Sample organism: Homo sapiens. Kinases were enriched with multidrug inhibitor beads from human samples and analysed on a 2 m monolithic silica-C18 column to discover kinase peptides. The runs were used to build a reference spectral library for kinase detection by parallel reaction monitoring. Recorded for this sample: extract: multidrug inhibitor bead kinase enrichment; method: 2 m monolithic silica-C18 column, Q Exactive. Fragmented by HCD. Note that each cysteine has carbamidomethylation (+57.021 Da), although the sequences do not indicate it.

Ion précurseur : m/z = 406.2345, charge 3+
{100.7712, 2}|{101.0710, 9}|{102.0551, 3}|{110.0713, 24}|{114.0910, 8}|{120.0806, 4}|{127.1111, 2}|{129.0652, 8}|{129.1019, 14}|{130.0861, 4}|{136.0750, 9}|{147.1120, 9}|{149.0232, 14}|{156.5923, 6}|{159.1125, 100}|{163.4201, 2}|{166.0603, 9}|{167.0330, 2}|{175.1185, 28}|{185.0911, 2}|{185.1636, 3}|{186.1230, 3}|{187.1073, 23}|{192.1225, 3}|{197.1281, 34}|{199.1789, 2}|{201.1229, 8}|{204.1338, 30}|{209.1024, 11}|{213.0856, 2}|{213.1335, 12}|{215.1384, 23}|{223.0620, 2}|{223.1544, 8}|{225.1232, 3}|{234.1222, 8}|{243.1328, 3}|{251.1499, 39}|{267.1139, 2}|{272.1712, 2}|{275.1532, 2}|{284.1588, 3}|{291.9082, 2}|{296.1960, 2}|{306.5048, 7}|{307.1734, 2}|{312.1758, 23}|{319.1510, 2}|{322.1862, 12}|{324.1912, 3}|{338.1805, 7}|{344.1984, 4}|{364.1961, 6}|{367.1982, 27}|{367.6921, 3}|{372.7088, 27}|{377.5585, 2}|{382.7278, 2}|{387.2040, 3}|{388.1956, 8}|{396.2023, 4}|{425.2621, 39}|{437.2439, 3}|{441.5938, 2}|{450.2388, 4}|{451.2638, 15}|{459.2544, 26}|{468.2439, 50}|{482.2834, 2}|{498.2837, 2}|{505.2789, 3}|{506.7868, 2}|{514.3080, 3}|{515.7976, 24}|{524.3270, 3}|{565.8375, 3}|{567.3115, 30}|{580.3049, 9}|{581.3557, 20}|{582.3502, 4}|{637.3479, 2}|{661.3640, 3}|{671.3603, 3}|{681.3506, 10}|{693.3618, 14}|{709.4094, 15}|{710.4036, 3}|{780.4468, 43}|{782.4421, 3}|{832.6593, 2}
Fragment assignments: 101.0710 (Q immonium), 110.0713 (H immonium), 156.5923 (y2^2), 159.1125 (a2), 175.1185 (y1), 187.1073 (b2), 209.1024 (internal-HA), 213.1335 (y3^2), 223.1544 (internal-LH-28), 251.1499 (internal-LH), 306.5048 (y8^3), 312.1758 (y2), 322.1862 (internal-LHA), 338.1805 (b7-18^2), 344.1984 (y9^3), 425.2621 (y3), 437.2439 (b4), 459.2544 (y8^2), 515.7976 (y9^2), 524.3270 (y4), 581.3557 (y5), 693.3618 (b7), 709.4094 (y6), 780.4468 (y7)
Ranking:
1) SVLHAQGVIHR 0.99
Modifications: none; Calculated monoisotopic mass: 1215.6836 Da; Precursor error: -1.6 ppm; Cleavages seen: 9 of 10; Protein: Serine/threonine-protein kinase PAK 4 (PAK4, O96013); Position in protein: 429-439; Order not fixed by the main ion series: S1-V2